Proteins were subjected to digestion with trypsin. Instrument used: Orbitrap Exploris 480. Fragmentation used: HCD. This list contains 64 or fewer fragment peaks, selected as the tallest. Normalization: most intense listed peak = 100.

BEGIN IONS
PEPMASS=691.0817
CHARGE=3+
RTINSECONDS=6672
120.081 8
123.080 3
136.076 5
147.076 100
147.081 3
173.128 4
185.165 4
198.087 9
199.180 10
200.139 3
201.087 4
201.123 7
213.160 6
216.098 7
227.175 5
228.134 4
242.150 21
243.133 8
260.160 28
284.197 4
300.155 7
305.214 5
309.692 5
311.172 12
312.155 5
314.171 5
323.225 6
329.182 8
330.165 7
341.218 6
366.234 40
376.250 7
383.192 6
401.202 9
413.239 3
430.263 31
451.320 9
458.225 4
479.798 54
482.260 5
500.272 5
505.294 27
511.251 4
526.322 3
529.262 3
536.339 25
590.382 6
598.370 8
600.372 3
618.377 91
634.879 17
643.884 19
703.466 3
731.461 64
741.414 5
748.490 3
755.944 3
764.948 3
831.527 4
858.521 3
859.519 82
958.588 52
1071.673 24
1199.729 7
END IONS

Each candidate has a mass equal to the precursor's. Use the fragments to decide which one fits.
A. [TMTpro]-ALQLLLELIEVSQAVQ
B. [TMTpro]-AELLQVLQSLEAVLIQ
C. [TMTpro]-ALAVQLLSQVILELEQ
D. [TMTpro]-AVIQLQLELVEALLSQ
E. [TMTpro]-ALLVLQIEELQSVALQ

B.

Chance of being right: 99%
Peak identities:
- y1, 147.076
- b3, 618.377
- b5, 859.519
- b4, 731.461
- b6, 958.588
- y2, 260.160
- b2, 505.294
- b7, 1071.673
- y2-18, 242.150
- internal LQS-18, 311.172
- internal LL-28, 199.180
- internal QS-18, 198.087
- internal SLEA, 401.202
- internal LQS, 329.182
- y2-17, 243.133
- b1, 376.250
- internal SLE, 330.165
- b8, 1199.729
- internal EAV, 300.155
- internal QS, 216.098
- internal SL, 201.123
- a3, 590.382
- internal VL, 213.160
- internal LQV, 341.218
- internal SLE-18, 312.155
- cleaved tag, 305.214
- internal LEA, 314.171
- internal LL, 227.175
- internal EA, 201.087
- internal SL-28, 173.128
- internal QSLE, 458.225
- internal QV, 228.134
- internal AVL, 284.197
- a5, 831.527
- internal VL-28, 185.165
- a4, 703.466
- internal QV-28, 200.139
- internal LEAV, 413.239
- b3-18, 600.372
- y5-17, 526.322